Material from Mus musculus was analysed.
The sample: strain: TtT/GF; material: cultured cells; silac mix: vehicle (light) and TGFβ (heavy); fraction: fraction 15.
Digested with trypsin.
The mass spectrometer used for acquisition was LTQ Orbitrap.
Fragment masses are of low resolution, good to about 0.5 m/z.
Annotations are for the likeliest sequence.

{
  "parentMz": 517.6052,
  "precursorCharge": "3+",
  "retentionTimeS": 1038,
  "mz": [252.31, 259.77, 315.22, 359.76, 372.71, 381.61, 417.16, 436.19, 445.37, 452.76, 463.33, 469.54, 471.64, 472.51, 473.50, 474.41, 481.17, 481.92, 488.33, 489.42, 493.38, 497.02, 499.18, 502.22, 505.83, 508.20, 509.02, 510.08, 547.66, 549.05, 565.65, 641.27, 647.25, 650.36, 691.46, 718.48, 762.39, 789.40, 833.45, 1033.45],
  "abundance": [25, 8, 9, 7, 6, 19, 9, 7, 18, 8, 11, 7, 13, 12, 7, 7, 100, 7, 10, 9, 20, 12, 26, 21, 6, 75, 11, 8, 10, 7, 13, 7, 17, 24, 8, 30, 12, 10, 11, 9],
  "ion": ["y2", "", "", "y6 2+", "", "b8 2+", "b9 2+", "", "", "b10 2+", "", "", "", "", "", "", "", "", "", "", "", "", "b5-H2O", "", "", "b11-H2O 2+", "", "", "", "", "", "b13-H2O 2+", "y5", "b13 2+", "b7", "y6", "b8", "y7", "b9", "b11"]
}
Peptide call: R(+6)PASVSSAAAEHEAR(+6)
Match confidence: confident, 99%
Next best: none found
Formula: C50[13C]12H103N23O23 | Protein's organism: Mus musculus | Order not fixed by the main ion series: R1-S7, H12-E13, A14-R15